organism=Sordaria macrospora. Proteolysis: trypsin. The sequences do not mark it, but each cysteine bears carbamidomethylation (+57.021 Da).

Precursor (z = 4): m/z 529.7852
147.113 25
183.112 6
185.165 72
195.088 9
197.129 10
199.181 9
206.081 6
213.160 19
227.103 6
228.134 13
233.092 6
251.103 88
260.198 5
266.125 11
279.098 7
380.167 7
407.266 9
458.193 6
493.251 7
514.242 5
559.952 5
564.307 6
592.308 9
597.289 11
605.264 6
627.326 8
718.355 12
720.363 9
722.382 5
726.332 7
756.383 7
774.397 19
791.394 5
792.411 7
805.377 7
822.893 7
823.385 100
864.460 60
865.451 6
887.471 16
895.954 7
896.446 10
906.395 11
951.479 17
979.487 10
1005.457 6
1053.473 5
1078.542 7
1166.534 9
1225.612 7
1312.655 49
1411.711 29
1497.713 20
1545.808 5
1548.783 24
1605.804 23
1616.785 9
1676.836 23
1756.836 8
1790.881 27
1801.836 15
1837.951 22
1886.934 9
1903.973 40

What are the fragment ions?
m/z 185.165: a2
m/z 864.460: y7
m/z 1312.655: y11
m/z 1903.973: y17
m/z 1411.711: y12
m/z 1790.881: y16
m/z 147.113: y1
m/z 1548.783: y13
m/z 1605.804: y14
m/z 1676.836: y15
m/z 213.160: b2
m/z 228.134: internal LN
m/z 266.125: internal AGH
m/z 979.487: y8
m/z 407.266: y3
m/z 195.088: internal GH
m/z 1886.934: y17-NH3
m/z 1078.542: y9
m/z 380.167: internal NAGH
m/z 895.954: y16++
m/z 1225.612: y10
m/z 260.198: y2

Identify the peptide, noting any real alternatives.
- VILNAGHVSFVDGREDFLK (0.99)

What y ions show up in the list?
y1, y2, y3, y7, y8, y9, y10, y11, y12, y13, y14, y15, y16 and y17.

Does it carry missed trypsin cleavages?
1, located after R14.

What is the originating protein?
AB hydrolase-1 domain-containing protein (SMACR_04114, A0A8S8ZHP4), residues 268 to 286.

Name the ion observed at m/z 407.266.
m/z 407.266 corresponds to y3, i.e. the last 3 residues (FLK), charge 1+.